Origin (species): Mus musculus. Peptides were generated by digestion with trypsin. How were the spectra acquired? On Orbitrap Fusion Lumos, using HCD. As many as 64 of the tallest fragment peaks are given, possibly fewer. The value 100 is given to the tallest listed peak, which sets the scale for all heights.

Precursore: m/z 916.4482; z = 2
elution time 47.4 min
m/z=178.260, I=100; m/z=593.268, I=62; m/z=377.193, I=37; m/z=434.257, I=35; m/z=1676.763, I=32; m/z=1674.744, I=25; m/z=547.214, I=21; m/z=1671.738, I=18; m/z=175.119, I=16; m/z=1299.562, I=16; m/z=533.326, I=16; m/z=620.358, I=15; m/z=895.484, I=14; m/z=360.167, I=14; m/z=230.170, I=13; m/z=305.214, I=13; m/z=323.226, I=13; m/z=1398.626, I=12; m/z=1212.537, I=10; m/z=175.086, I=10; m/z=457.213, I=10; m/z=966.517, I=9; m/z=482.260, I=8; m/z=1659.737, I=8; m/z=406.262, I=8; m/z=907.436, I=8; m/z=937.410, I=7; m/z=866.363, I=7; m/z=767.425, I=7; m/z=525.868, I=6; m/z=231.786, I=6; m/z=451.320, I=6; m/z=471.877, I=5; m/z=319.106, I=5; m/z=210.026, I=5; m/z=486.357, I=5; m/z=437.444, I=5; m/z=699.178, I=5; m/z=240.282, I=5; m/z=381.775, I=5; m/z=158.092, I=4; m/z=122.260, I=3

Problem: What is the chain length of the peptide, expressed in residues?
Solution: A total of 13 residues.

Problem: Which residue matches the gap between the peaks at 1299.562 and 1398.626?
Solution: The match is valine (V): gap 99.064, residue mass 99.068.

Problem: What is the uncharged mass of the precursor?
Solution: 1830.882 Da, i.e. (m/z − 1.00728) × 2.

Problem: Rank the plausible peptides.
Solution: [TMTpro]-EVSFQATGDSEW[Oxidation]R
Confidence: very likely, 90%
Not ruled out: n/a

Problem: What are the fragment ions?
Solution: y1 at 175.119; y2 at 377.193; y4 at 593.268; y7 at 866.363; y8 at 937.410; y10 at 1212.537; y11 at 1299.562; y12 at 1398.626; b1 at 434.257; b2 at 533.326; b3 at 620.358; b4 at 767.425; b5 at 895.484; b6 at 966.517; y1-NH3 at 158.092; y2-NH3 at 360.167; a1 at 406.262; prec-H2O 2+ at 907.436; intact tag at 305.214

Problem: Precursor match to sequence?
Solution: Expected m/z 916.4427; deviation +6.0 ppm.